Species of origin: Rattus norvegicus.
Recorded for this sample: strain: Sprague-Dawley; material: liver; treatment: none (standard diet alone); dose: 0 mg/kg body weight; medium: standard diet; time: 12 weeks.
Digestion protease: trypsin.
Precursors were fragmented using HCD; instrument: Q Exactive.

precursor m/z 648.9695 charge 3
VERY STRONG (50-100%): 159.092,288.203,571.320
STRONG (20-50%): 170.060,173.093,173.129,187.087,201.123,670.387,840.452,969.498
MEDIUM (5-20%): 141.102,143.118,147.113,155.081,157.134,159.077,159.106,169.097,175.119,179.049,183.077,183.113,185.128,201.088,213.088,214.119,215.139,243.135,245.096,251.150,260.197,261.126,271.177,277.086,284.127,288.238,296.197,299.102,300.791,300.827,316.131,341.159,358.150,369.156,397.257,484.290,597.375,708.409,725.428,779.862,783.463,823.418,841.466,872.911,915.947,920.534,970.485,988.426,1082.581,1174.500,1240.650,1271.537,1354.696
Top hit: EAWEEC[Carbamidomethyl]GYHLVPADLR
Probability: 0.99
Other contenders: none close
Formula: C86H125N23O27S | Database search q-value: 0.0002 | Protein: Uridine diphosphate glucose pyrophosphatase NUDT14 (Nudt14, D4A1D4) | Protein positions: 122-137 | Residues whose order the peaks leave open: E1-A2, E4-Y8, P12-D14
Explained peaks: int. PA-CO = 141.102, imm W = 159.092, int. PA = 169.097, a2 = 173.093, y1 = 175.119, b2-H2O = 183.077, b2 = 201.088, int. HL = 251.150, y2-NH3 = 271.177, y2 = 288.203, int. WE = 316.131, int. GYH = 358.150, b3-H2O = 369.156, y5 = 571.320, y6 = 670.387, y13++ = 779.862, y7 = 783.463, y14++ = 872.911, y8 = 920.534
Likely interfering peptide: ISIEM[Oxidation]NGTLEDQLSHLK, 3+, precursor 648.66. Ions: y1 = 147.113, b2 = 201.123, y2 = 260.197, y3 = 397.257, y4 = 484.290, y5 = 597.375, y6 = 725.428, y7 = 840.452, y8 = 969.498, y9 = 1082.581, y11 = 1240.650, y12 = 1354.696